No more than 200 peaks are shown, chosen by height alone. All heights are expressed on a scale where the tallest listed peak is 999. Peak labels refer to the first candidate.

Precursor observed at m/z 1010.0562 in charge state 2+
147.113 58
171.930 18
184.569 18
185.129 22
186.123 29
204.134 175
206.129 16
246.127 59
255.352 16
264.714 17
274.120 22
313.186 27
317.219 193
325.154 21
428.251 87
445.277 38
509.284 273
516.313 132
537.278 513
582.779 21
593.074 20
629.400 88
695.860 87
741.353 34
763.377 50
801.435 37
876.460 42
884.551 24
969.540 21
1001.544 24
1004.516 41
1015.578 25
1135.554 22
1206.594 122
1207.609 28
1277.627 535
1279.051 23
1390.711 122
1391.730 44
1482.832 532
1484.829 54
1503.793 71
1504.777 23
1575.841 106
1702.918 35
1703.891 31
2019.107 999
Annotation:
- y1, 147.113
- b2, 185.129
- y2-H2O, 186.123
- y2, 204.134
- int MAA, 274.120
- int LAQ, 313.186
- y3, 317.219
- y4-NH3, 428.251
- y4, 445.277
- a6, 509.284
- y5, 516.313
- b6, 537.278
- y6, 629.400
- b14(2+), 695.860
- b8, 763.377
- y15-H2O(2+), 801.435
- b9, 876.460
- y9, 884.551
- precursor-NH3(2+), 1001.544
- b10, 1004.516
- b11, 1135.554
- b12, 1206.594
- b13, 1277.627
- b14, 1390.711
- y14, 1482.832
- b15, 1503.793
- precursor, 2019.107
Proposed peptide: LASGAHPEIQMAALLAQLGK
Confidence: 99%
Alternative assignments: n/a
Formula: C89H151N25O26S
Theoretical neutral mass: 2018.0983 Da
Error: -0.2 ppm
Backbone bonds with an ion: 14 of 19
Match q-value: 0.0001
From protein: Replication factor C small subunit (rfcS, A0A060HG31)
Species: Nitrososphaera viennensis
Stretches of unproven order: L1-A2, S3-H6, P7-E8

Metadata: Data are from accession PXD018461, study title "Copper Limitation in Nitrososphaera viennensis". This sample is of Nitrososphaera viennensis EN76 origin. The sample: strain: EN76; material: cells; treatment: copper limitation (TETA chelator); time: 13 days; extract: TRIzol protein extract. The enzyme used for digestion was trypsin. The data come from Q Exactive Plus. Peaks come from MaxQuant's processed lists, in which most multiply charged fragments are given as 1+.